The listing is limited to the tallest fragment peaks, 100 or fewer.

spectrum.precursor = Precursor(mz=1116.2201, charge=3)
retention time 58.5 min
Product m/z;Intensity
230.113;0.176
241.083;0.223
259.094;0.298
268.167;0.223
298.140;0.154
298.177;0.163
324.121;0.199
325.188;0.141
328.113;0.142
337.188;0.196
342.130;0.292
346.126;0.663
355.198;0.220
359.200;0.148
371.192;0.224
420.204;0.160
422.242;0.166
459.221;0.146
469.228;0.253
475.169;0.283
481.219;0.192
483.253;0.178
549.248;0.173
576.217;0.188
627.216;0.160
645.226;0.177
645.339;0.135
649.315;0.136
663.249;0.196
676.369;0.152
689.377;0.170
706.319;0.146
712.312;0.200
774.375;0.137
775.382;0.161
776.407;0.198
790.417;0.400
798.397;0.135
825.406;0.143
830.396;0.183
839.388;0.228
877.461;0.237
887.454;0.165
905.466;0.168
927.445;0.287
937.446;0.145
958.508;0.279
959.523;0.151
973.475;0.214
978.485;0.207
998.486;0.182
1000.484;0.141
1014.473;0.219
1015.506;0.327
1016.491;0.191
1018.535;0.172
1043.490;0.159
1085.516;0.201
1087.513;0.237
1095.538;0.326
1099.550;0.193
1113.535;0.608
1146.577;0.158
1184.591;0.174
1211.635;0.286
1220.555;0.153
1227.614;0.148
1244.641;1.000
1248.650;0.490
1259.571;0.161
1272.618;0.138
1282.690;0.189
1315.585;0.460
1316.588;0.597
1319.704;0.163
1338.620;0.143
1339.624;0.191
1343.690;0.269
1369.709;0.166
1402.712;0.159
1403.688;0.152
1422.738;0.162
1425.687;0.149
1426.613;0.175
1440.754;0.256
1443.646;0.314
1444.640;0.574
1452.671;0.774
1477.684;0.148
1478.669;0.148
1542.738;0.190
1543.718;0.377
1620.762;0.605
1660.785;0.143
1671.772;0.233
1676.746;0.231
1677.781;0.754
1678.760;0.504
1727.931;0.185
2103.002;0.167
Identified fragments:
230.11: internal ASA
268.17: internal PVA
298.14: internal APE
298.18: internal SPL
325.19: internal AGPV
328.11: b(3)-H2O+
346.13: b(3)+
355.20: internal PVAS
422.24: internal PAGPV
459.22: internal ESK[GG]
469.23: internal PELE
475.17: b(4)+
481.22: internal THQN
576.22: b(5)+
663.25: b(6)+
689.38: y(5)+
776.41: y(6)+
798.40: internal PELESK[GG]
830.40: b(16)-H2O++
839.39: b(16)++
887.45: y(7)-H2O+
905.47: y(7)+
937.45: b(18)++
1016.49: b(20)++
1018.54: y(8)+
1043.49: b(21)-NH3++
1227.61: y(10)-NH3+
1244.64: y(10)+
1338.62: b(12)+
1339.62: b(12)+ isotope
1402.71: y(12)+
1452.67: b(13)+
1620.76: b(15)+
1677.78: b(16)+
2103.00: b(21)+
Possible peptides:
  SEEETSPLVTHQNPAGPVASAPELESK[GG]ESVL (0.99)
Modified residues: a diglycine remnant of ubiquitin on K27
Mass error: +5.2 ppm
Bonds covered: 16 of 30
Taxon: Homo sapiens
Observed mass: 3345.638 Da
Order not fixed by the main ion series: S1-E3, P7-Q12, P14-A15, P17-V18, P22-E23, K27-L31
Probably co-isolated: TISASTQVQGGDFNLYENMR [z=2] - y(3)+ 420.20, y(4)+ 549.25, y(5)+ 712.31, y(11)+ 1315.59, y(12)+ 1443.65

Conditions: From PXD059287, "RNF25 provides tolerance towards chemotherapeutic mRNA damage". Taxon: Homo sapiens. The sample: strain: HAP1; material: cells; dose: 5 µM; time: 4 hours; extract: diGly (ubiquitin remnant) peptide enrichment. Protease: trypsin. Spectra were acquired by HCD fragmentation; the instrument was Q Exactive Plus.